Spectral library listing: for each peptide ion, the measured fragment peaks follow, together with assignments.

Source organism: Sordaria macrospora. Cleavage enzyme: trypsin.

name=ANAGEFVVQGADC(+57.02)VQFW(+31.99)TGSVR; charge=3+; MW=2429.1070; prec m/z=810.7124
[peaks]
175.12,10.9 "y_1"
185.16,4.6
186.09,15.5 "b_2"
219.15,2.2 "internal FV-CO"
228.13,8.4 "internal VQ"
232.11,6.1
244.09,3.5 "internal GAD"
247.14,3.7 "internal FV"
257.12,7.5 "b_3"
258.11,4.2 "internal AGE"
261.12,4.0
274.19,3.2 "y_2"
276.06,4.7 "internal DC(+57.02)"
285.16,2.6 "internal VQG"
297.12,4.6 "b_4-NH3"
334.14,3.3 "internal GEF"
355.12,5.5
361.22,5.4 "y_3"
372.15,10.6 "internal NAGE"
388.16,2.8 "internal C(+57.02)VQ"
404.12,3.0 "internal GADC(+57.02)"
418.24,18.7 "y_4"
424.15,3.4
426.16,5.8 "b_5-NH3"
443.19,5.5 "b_5"
471.22,2.9
497.74,3.0 "y_8-H2O 2+"
498.24,5.1 "y_8-NH3 2+"
503.19,3.9 "internal DC(+57.02)VQ"
515.15,3.5
519.20,4.3
519.29,27.2 "y_5"
523.21,3.2
540.24,2.1
555.22,2.5
573.23,12.2 "b_6-NH3"
590.25,8.1 "b_6"
644.30,5.6
672.30,27.5 "b_7-NH3"
689.33,10.3 "b_7"
720.33,18.1 "y_6-NH3"
737.36,37.9 "y_6"
771.37,14.9 "b_8-NH3"
788.38,6.1 "b_8"
789.40,2.2
813.36,4.3 "y_14-NH3 2+"
884.43,89.7 "y_7"
899.43,2.2 "b_9-NH3"
973.47,3.4 "b_10"
994.46,6.8 "y_17 2+"
995.47,17.1 "y_8-NH3"
1012.48,100.0 "y_8"
1014.47,4.6
1044.50,2.2 "b_11"
1110.05,2.2
1111.54,15.2 "y_9"
1112.57,15.1
1271.57,10.8 "y_10"
1319.54,2.9
1386.60,6.3 "y_11"
1387.62,9.3
1458.64,4.0
1514.68,8.3 "y_13"
1515.67,14.1
$$$$
Confidence: 90%

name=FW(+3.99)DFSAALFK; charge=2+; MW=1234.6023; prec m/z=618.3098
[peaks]
86.10,10.8 "immonium L/I"
103.05,1.8
120.04,5.0
120.08,100.0 "immonium F"
126.45,1.6
126.47,1.5
126.49,1.3
126.50,1.7
129.10,5.8 "y_1-H2O"
130.09,4.1 "y_1-NH3"
136.08,3.4
146.06,9.9
147.11,10.1 "y_1"
163.09,2.2
165.10,20.1
174.06,26.0
187.11,2.6
191.08,1.3
203.08,5.2
230.11,2.5 "internal SAA"
243.08,3.2
244.17,1.4
245.09,12.2
256.17,1.1 "internal AAL"
263.10,2.0 "internal DF"
263.14,1.2
271.07,6.7
276.17,1.4 "y_2-H2O"
280.41,1.1
289.08,1.2
292.14,4.3
294.18,20.3 "y_2"
321.12,2.6
332.12,1.9
338.15,10.2 "b_2"
343.20,2.9 "internal SAAL"
350.87,1.2
354.23,1.3
360.12,1.6
377.18,1.9 "internal FSAA"
403.16,4.4
407.26,8.7 "y_3"
420.18,1.1
421.17,1.7 "internal DFSA"
435.17,2.8 "b_3-H2O"
440.21,2.0
453.18,4.6 "b_3"
474.20,2.7
478.30,6.1 "y_4"
479.19,1.8
490.26,1.4
492.21,12.8
549.34,8.6 "y_5"
558.21,1.7
605.29,5.0
636.37,16.4 "y_6"
647.24,1.6
783.44,21.4 "y_7"
811.34,1.8 "b_7-H2O"
898.46,48.2 "y_8"
1070.50,1.9
1072.81,1.6
1088.53,5.0 "y_9"
$$$$
Confidence: 90%